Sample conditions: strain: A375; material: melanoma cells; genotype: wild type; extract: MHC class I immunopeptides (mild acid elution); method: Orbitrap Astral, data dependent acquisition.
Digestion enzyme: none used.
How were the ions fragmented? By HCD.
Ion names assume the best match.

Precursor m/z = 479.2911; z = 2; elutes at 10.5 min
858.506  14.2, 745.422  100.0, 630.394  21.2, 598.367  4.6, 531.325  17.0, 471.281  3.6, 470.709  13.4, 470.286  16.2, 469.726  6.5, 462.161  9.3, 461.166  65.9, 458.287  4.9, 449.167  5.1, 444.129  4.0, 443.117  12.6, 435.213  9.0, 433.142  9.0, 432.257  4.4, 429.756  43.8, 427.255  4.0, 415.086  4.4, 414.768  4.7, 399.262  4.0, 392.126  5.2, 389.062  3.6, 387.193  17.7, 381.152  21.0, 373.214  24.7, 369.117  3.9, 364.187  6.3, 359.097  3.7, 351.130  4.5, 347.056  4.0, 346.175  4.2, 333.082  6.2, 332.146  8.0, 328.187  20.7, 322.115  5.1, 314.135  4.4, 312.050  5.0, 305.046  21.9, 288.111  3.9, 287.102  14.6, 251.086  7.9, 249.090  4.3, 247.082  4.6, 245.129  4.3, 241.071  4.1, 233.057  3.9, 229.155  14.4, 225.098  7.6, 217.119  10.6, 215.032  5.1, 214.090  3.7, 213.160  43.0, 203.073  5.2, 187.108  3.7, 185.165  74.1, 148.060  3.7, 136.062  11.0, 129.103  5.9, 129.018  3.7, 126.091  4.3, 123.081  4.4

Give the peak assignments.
{"148.060": "y1 +E", "432.257": "y3 +RK", "531.325": "y4 +V", "630.394": "y5 +V", "745.422": "y6 +D", "373.214": "y6++", "858.506": "y7 +L", "429.756": "y7++", "213.160": "b2 +VL", "328.187": "b3 +D", "427.255": "b4 +V", "185.165": "a2", "399.262": "a4", "470.286": "p-H2O++"}

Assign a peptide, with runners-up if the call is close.
1. VLDVVRKE 0.99

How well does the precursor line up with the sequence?
Using the theoretical m/z of 479.2900, one obtains an error of +2.3 ppm.